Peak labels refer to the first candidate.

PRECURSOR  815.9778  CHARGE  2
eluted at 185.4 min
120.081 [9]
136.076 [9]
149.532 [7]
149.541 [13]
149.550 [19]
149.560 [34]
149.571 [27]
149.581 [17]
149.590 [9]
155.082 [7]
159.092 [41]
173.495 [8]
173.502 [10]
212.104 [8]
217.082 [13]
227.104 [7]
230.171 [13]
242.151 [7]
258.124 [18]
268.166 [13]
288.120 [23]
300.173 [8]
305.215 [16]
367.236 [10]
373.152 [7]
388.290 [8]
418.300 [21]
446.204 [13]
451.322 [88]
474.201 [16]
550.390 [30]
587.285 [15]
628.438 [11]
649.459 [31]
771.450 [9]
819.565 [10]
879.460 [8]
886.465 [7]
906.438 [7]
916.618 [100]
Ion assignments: 155.082 internal-PG | 159.092 immonium W | 217.082 b_2 | 242.151 internal-LQ | 258.124 internal-AW | 268.166 internal-PGI | 288.120 b_3 | 300.173 internal-WL | 305.215 intact tag | 367.236 internal-PGIV | 373.152 internal-DAW | 446.204 a_4 | 451.322 y_1 | 474.201 b_4 | 550.390 y_2 | 587.285 b_5 | 649.459 y_3 | 819.565 y_5 | 916.618 y_6
Suggested sequence: TDAWLQPGIVVK[+304.2071]
Reliability: high
Elemental formula: C70[13C]7H124N16[15N]2O20
Calculated mass: 1629.9415 Da
Mass error: -0.3 ppm
Bond coverage: 9 of 11

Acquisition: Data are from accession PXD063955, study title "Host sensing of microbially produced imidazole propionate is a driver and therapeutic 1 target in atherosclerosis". The sample derives from Mus musculus. For digestion, trypsin was used. Instrument used: Orbitrap Fusion. Fragmentation used: HCD.